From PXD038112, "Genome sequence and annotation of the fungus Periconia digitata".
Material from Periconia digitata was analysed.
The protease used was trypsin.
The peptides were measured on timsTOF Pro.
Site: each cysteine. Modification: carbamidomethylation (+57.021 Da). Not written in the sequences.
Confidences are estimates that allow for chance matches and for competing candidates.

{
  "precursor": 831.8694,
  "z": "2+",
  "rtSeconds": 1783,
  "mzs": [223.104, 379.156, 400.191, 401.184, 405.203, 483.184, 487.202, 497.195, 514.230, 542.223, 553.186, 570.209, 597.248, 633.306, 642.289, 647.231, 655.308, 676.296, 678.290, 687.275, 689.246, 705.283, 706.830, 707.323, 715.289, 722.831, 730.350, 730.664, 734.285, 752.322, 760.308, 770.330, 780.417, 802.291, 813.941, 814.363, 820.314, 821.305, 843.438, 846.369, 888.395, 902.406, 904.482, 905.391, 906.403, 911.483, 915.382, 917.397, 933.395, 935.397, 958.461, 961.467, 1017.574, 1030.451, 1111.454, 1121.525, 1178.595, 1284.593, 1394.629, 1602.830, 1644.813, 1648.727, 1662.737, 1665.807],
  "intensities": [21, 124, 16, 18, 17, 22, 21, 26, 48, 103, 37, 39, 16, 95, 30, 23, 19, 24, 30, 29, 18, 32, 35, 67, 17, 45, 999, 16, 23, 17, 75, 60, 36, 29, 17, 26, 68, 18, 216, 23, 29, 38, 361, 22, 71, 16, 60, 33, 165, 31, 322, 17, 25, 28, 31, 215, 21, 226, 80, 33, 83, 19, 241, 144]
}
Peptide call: SYQYYDLPPMTER [confident, 99%]
Mods: none
Elemental formula: C75H107N17O24S
Precursor error: -9.2 ppm
Share of listed intensity explained: 64%
Bonds covered: 8 of 12
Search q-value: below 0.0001
Protein match: NAD-dependent epimerase/dehydratase domain-containing protein (PDIGIT_LOCUS12182, A0A9W4URJ1)
Protein positions: 374-386
Protein's organism: Periconia digitata
What each peak is:
405.203 → y3
633.306 → y5
730.350 → y6
843.438 → y7
958.461 → y8
1121.525 → y9
1284.593 → y10
706.830 → y11 2+
379.156 → b3
542.223 → b4
705.283 → b5
820.314 → b6
933.395 → b7
1030.451 → b8
1394.629 → y11-H2O
687.275 → b5-H2O
802.291 → b6-H2O
915.382 → b7-H2O
223.104 → a2
514.230 → a4
1662.737 → prec